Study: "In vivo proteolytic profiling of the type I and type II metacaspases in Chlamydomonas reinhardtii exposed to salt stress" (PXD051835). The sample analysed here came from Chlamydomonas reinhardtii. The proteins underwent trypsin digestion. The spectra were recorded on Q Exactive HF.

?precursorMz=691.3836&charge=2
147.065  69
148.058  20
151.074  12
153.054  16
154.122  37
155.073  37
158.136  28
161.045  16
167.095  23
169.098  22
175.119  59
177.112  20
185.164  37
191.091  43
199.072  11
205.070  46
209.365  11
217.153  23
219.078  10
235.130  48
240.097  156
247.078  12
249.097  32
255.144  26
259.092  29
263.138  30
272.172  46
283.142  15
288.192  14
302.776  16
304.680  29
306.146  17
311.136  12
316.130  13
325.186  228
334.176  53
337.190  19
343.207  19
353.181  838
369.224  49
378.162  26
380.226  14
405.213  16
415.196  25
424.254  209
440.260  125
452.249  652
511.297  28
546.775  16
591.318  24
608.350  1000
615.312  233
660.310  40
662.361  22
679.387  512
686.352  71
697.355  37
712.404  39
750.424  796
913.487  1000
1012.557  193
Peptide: QQIVYAAPAPAPR
Match probability: 0.99
Modified residues: none; Bond coverage: 10 of 12; Protein's organism: Chlamydomonas reinhardtii; Observed mass: 1380.753 Da
Peak annotations:
169.10,int(AP)
175.12,y1
240.10,b2-NH3
255.14,y2-NH3
263.14,int(VY)
272.17,y2
304.68,y6^2
306.15,int(YAA)
334.18,int(VYA)
343.21,y3
353.18,b3-NH3
405.21,int(VYAA)
440.26,y4
452.25,b4-NH3
511.30,y5
591.32,y6-NH3
608.35,y6
615.31,b5-NH3
662.36,y7-NH3
679.39,y7
686.35,b6-NH3
750.42,y8
913.49,y9
1012.56,y10